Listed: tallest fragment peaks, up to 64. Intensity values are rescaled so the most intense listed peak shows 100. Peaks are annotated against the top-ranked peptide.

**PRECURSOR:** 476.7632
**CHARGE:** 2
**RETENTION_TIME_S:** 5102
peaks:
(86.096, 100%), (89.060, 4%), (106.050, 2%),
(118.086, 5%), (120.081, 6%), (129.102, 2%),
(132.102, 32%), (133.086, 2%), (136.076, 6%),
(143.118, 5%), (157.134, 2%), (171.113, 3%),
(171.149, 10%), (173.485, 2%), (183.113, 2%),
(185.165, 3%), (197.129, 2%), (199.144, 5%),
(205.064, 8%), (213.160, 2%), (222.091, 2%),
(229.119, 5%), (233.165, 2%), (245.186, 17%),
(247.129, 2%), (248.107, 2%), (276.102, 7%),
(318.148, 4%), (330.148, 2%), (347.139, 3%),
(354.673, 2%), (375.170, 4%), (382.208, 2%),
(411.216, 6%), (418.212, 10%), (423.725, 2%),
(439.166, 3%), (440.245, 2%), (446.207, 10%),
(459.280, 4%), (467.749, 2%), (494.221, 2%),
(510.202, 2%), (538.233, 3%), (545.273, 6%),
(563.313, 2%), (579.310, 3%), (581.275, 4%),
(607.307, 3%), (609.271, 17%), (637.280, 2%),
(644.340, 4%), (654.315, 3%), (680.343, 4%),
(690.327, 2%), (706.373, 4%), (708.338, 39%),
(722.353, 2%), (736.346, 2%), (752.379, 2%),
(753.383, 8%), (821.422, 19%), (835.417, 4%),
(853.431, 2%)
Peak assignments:
- y(1), 132.10
- y(2), 245.19
- b(2), 171.11
- b(3), 318.15
- b(4), 375.17
- b(5), 446.21
- b(6), 609.27
- b(7), 708.34
- b(8), 821.42
- b(5)-64, 382.21
- b(6)-64, 545.27
- b(7)-64, 644.34
- b(7)-18, 690.33
- a(2), 143.12
- a(5), 418.21
- a(6), 581.28
- a(7), 680.34
- internal-VL-28, 185.17
- internal-M(+15.99)G, 205.06
- internal-VL, 213.16
- internal-M(+15.99)GA, 276.10
- internal-M(+15.99)GAY, 439.17
- imm. L/I, 86.10
- imm. Y, 136.08
Assignment: AVM(+15.99)GAYVLL (secure)
Modifications: oxidation on M3 | Chemical formula: C44H73N9O12S | Calculated monoisotopic mass: 951.5099 Da | Matched intensity: 72% | From protein: Signal peptidase complex catalytic subunit SEC11C (SEC11C, Q9BY50) | Protein positions: 180-188 | Species: Homo sapiens | Observed mass: 951.512 Da | Order not fixed by the main ion series: A1-V2

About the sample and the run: Sample organism: Homo sapiens. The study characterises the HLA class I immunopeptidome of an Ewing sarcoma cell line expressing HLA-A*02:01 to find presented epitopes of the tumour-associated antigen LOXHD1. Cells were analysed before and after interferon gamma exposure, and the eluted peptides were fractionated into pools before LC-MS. Recorded for this sample: run type: fraction series; strain: SK-N-MC expressing HLA-A*02:01; material: cells; health: Ewing sarcoma; treatment: interferon gamma; dose: 100 IU/mL; time: 24 h; extract: HLA class I peptides (bb7.2 immunoprecipitation); fraction: 4. Prep note: protease digestion skipped. Fragment spectra were generated by HCD and measured on Orbitrap Fusion.